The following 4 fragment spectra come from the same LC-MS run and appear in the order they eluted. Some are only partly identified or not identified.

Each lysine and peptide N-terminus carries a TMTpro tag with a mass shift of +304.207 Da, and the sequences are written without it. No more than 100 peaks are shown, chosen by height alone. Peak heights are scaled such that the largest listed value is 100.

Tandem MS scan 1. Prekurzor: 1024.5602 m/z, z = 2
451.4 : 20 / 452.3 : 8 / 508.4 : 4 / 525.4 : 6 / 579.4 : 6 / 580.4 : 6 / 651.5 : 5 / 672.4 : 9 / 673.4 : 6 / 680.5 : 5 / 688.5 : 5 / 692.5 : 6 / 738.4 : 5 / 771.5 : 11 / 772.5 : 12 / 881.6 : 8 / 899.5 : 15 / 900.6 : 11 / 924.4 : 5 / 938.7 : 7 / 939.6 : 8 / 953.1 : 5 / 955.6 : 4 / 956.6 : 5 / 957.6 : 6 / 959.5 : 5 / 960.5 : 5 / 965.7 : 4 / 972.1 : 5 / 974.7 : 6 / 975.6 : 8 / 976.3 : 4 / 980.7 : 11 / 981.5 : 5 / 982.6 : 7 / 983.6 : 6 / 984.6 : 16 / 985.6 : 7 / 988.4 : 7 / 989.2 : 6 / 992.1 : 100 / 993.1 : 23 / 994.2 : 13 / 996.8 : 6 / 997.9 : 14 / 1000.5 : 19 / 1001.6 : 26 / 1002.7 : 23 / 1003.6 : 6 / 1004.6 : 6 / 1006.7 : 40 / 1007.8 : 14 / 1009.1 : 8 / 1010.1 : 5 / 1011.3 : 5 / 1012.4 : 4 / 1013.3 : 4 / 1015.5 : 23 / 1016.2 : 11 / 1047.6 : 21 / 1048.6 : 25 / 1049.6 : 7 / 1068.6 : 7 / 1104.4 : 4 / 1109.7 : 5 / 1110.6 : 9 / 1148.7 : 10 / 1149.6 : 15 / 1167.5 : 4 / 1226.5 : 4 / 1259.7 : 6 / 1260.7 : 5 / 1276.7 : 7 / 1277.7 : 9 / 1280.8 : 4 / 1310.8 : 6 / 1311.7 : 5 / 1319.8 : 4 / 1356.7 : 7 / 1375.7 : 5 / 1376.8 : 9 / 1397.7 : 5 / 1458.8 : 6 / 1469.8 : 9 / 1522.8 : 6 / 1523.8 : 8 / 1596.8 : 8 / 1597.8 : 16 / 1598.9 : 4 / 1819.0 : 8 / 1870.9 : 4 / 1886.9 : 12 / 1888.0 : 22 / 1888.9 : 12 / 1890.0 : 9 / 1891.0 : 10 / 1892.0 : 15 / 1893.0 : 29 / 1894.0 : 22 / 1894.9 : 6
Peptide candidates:
1. GYFVQ[+0.9840]TPEELQK	speculative, 25%
2. something else	fair, 75%
Marked peaks: y1 (451.4), y2 (579.4), y3 (692.5), y6 (1047.6), y7 (1148.7), y8 (1277.7), y9 (1376.8), y10 (1523.8), b2 (525.4), b3 (672.4), b4 (771.5), b5 (900.6), b6 (1001.6), b9 (1356.7), b10 (1469.8), b11 (1597.8), y8-H2O (1259.7), b6-NH3 (984.6), precursor-H2O^2 (1015.5), y1 M+1 (452.3), b6-NH3 M+1 (985.6), b11 M+1 (1598.9)

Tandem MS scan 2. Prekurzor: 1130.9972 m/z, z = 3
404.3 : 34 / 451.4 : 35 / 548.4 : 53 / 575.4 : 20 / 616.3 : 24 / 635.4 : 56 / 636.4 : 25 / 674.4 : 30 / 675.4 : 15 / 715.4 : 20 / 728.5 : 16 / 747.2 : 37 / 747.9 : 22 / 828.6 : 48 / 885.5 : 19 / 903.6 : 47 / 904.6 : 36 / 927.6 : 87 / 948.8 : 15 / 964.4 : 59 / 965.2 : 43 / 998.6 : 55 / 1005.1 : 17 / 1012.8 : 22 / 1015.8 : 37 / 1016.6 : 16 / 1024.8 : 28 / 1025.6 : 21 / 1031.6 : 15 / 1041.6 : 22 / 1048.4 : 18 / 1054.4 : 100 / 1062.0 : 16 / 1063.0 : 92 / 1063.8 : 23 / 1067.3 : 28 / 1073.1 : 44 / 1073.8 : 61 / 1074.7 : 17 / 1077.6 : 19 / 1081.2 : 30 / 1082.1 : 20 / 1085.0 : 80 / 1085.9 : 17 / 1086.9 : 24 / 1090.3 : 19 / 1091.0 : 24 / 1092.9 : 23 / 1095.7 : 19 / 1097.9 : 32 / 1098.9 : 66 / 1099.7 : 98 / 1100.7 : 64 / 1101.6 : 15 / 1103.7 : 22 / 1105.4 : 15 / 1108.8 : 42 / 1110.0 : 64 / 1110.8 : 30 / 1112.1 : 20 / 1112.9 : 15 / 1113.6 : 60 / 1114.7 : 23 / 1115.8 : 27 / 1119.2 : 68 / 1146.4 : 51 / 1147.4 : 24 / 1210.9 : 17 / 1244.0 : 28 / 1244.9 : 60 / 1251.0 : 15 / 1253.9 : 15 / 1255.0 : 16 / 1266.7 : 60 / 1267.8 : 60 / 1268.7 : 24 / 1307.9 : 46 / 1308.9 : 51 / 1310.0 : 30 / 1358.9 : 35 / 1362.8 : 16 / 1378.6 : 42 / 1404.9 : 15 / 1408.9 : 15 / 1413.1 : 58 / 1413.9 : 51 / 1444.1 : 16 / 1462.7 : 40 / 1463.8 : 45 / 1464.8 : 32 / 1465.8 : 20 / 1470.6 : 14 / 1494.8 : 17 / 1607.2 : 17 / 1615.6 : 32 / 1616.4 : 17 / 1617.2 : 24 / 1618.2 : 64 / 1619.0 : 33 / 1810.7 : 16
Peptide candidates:
1. AQAVTQPVPLANKPVPAQ[+0.9840]STFPSK selected as M+1	tentative, 55%
2. AQAVTQPVPLAN[+0.9840]KPVPAQSTFPSK selected as M+1	speculative, 20%
3. AQAVTQPVPLANKPVPAQSTFPSK selected as M+2	speculative, 15%
The 1 Da shift has two readings: isotope or deamidation.
Marked peaks under the best match: y1 (451.4), y3 (635.4), y9 (1267.8), y11 (1463.8), y12^2 (948.8), y15^2 (1097.9), y20^2 (1358.9), y22^2 (1444.1), b3 (575.4), b4 (674.4), b6 (903.6), b12 (1494.8), b13^2 (964.4), b14^2 (1012.8), b18^2 (1210.9), b21^2 (1378.6), b23^2 (1470.6), b6-H2O (885.5), b11-H2O (1362.8), y7 or b8 (1099.7), y16^2 or b17^2 (1146.4), y3 M+1 (636.4), b4 M+1 (675.4), y9 M+1 (1268.7), y11 M+1 (1464.8)

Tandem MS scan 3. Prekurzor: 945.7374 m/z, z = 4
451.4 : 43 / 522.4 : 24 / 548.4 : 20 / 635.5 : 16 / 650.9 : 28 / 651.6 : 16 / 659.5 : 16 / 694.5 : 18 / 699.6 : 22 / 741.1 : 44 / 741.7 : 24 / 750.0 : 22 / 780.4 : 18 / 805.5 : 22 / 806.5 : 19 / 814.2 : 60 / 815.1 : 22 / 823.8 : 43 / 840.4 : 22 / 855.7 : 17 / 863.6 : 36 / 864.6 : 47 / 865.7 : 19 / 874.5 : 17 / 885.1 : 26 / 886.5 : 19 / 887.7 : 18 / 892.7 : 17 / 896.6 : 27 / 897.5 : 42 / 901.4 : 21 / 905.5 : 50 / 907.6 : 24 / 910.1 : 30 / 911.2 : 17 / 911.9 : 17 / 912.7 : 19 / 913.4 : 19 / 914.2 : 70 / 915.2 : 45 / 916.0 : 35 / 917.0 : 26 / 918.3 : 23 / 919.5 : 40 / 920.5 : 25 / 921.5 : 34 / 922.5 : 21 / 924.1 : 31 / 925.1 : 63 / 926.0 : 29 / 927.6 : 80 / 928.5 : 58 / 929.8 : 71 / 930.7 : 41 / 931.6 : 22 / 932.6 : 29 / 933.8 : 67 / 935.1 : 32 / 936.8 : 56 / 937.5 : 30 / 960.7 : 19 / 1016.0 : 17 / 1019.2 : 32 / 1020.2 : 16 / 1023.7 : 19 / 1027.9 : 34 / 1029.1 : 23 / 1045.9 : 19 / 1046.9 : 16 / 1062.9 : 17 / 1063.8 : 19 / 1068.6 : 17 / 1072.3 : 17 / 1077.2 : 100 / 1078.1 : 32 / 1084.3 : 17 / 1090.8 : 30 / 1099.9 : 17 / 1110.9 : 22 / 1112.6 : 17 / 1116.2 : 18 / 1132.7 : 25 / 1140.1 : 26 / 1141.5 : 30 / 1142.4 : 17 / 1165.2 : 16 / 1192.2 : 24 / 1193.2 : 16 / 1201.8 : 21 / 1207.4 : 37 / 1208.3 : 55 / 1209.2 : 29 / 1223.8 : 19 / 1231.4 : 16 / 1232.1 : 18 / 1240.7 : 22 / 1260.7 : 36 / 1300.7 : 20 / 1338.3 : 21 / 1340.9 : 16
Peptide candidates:
1. EMEPLGWIHTQPNESPQLSPQDVTTHAK selected as M+1	tentative, 40%
2. EMEPLGWIHTQPNESPQ[+0.9840]LSPQDVTTHAK	speculative, 20%
3. EMEPLGWIHTQPN[+0.9840]ESPQLSPQDVTTHAK	speculative, 10%
4. EMEPLGWIHTQ[+0.9840]PNESPQLSPQDVTTHAK	speculative, 5%
5. something else	speculative, 25%
Marked peaks under the best match: y1 (451.4), y2 (522.4), y3 (659.5), y6 (960.7), y9 (1300.7), y13^2 (863.6), y17^2 (1077.2), b8 (1260.7), b9^2 (699.6), b10^2 (750.0), b11^2 (814.2), b13^2 (919.5), b15^2 (1027.9), b17^2 (1140.1), b5-H2O (886.5), b3 or y10^2 (694.5)

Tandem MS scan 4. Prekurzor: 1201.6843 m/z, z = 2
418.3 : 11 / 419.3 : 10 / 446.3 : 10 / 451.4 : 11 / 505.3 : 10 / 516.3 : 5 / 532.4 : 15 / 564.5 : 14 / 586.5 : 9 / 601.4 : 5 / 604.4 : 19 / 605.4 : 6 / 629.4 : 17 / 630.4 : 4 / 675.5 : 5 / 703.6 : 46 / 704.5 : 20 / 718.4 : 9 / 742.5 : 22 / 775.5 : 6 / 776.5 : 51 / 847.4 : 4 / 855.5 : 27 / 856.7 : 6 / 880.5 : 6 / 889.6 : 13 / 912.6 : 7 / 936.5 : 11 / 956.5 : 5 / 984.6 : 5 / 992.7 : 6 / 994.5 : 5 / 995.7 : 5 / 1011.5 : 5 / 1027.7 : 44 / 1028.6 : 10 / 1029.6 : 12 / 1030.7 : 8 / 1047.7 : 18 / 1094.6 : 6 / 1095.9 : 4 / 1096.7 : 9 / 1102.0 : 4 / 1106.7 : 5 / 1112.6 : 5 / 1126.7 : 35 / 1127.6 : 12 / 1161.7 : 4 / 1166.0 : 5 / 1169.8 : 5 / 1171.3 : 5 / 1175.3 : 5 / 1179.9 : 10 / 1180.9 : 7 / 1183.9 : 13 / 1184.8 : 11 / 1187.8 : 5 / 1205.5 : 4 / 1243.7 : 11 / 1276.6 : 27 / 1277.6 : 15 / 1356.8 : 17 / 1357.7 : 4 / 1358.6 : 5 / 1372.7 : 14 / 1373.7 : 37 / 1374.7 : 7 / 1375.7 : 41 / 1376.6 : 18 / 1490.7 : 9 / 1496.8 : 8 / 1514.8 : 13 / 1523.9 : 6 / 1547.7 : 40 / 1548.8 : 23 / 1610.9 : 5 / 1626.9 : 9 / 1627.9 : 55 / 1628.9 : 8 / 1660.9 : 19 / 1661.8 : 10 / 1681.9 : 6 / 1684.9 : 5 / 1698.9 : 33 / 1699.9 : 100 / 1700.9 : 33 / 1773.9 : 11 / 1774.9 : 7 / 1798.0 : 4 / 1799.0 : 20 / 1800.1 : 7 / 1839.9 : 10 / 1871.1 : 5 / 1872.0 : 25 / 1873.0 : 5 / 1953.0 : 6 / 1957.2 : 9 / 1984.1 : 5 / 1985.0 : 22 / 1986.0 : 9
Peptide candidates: none found

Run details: Sampled organism(s): Homo sapiens. HEK293T cells were subjected to Torin1 treatment or withdrawal of single amino acids, and newly synthesized proteins were labelled with azidohomoalanine, enriched on streptavidin and quantified by TMTpro 16plex. Experimental condition: strain: HEK293T; material: cultured cells; extract: AHA-labelled newly synthesized proteins, streptavidin enrichment. Peptides were generated by digestion with trypsin. MS/MS on Orbitrap Fusion Lumos, fragmentation by CID. Fragment tolerance: 0.5 m/z.